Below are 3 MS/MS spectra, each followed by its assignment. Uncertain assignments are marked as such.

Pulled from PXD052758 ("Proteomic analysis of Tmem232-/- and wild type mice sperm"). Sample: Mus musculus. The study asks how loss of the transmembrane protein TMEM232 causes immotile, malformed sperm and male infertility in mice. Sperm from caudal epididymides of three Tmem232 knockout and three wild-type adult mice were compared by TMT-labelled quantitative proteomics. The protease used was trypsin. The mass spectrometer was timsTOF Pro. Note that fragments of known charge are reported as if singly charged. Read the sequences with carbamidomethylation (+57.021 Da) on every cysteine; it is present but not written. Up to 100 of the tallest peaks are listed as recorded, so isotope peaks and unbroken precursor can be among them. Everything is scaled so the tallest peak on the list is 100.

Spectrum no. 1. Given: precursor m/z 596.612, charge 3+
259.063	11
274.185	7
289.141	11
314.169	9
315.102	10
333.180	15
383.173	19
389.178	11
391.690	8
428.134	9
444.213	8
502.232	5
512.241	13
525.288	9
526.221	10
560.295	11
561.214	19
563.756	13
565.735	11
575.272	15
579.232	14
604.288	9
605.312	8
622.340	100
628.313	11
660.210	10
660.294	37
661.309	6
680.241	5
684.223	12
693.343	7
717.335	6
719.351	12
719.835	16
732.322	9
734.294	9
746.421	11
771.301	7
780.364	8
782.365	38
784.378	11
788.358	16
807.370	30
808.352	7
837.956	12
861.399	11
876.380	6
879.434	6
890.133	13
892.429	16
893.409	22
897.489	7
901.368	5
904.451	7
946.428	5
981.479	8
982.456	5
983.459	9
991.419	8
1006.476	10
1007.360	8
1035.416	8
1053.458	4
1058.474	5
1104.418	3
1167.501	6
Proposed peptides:
1. GGTFTD[Dehydrated]VFAQCPGGHVR [0.10]
2. GGT[Dehydrated]FTDVFAQCPGGHVR [0.10]
3. GGTFT[Dehydrated]DVFAQCPGGHVR [0.10]
4. something else [0.70]
The doubt is over which residue is modified.
Fragment matches under the best match:
y6: 622.340
y7: 782.365
b7: 660.294
b8: 807.370
y8-NH3: 893.409
y7-NH3^2: 383.173
b10: 1006.476
y5: 525.288
y6-NH3: 605.312
y7^2: 391.690
y9: 981.479
y2: 274.185

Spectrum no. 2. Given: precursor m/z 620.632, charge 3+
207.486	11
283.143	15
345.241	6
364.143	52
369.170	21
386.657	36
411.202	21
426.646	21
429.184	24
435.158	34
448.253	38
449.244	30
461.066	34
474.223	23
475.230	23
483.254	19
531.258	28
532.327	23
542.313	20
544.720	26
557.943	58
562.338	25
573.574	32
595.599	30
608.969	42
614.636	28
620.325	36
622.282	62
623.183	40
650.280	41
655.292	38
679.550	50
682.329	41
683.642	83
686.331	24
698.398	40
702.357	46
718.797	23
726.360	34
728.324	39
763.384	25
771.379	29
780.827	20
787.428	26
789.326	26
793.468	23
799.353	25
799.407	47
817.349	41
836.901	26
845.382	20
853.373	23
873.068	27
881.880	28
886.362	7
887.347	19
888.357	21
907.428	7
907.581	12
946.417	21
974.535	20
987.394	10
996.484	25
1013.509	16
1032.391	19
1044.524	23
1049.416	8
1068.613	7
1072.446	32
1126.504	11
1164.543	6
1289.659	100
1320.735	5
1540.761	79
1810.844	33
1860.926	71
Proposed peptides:
1. STMHNSNNYLHLSVSR [0.99]
Fragment matches:
y11: 1289.659
y13: 1540.761
y14^3: 557.943
y12^2: 702.357
b11^2: 650.280
y6: 698.398
y4: 448.253
b7^2: 386.657
b8-NH3^2: 435.158
p-H2O^3: 614.636
y7-H2O: 793.468
y8: 974.535
b9-NH3: 1032.391
b9: 1049.416
b8: 886.362

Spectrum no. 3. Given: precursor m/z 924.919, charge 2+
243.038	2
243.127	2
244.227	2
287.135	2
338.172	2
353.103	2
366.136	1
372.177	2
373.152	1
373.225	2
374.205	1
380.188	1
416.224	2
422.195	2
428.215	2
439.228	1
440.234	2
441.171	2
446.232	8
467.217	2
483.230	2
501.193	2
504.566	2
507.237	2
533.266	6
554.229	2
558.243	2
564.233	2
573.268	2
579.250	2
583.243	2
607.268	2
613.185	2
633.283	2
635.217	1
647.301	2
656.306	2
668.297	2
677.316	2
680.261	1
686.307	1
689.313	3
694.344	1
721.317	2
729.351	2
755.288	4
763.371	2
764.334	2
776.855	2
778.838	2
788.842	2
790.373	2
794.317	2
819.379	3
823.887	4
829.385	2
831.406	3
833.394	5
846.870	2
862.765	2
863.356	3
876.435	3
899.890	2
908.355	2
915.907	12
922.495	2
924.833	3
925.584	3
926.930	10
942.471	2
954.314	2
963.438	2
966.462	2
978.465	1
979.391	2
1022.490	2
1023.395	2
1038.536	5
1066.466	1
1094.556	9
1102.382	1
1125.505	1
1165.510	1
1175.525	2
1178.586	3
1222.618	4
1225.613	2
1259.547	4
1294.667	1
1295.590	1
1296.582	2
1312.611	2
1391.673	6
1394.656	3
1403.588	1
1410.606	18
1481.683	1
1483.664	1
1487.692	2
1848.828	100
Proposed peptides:
1. SSSTGGLSSSQSSYSPSSR [0.40]
2. something else [0.60]
Fragment matches:
p-H2O^2: 915.907
y4: 446.232
y5: 533.266
y12: 1259.547
y17-NH3^2: 829.385
b8: 677.316
b9: 764.334
b15: 1403.588
b12: 1066.466